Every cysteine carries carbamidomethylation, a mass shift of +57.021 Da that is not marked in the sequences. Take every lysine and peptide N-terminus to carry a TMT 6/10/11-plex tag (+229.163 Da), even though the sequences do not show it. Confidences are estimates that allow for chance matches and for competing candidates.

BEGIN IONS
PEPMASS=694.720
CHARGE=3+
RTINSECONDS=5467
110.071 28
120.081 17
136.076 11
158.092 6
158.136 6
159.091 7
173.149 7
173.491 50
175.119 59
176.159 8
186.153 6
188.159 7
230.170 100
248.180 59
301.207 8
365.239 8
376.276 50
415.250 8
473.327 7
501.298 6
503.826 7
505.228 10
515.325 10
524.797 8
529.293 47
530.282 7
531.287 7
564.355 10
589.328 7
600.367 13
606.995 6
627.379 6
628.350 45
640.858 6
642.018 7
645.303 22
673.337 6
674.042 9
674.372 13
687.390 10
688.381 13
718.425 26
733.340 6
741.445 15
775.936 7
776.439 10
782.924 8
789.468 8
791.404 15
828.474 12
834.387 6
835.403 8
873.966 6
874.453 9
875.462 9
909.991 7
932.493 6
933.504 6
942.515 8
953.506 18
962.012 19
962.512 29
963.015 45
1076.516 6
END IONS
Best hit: CDVETLEWSKK 90%
Chemical formula: C84[13C]12H155N18[15N]3O27S
Backbone bonds with an ion: 5 of 10
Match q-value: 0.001
Residues whose order the peaks leave open: C1-D2, V3-E4, L6-E7, W8-K10
Peak identities: imm. W at 159.09, cleaved tag at 230.17, y1 at 376.28, y4++ at 503.83, b2 at 505.23, b4 at 733.34, y9++ at 789.47, b5 at 834.39, b7 at 1076.52

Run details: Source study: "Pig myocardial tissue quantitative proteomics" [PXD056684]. The sample material stems from Sus scrofa domesticus. The sample: strain: Large White; material: myocardial tissue. The enzyme used for digestion was trypsin. Data were collected with HCD fragmentation on Orbitrap Fusion.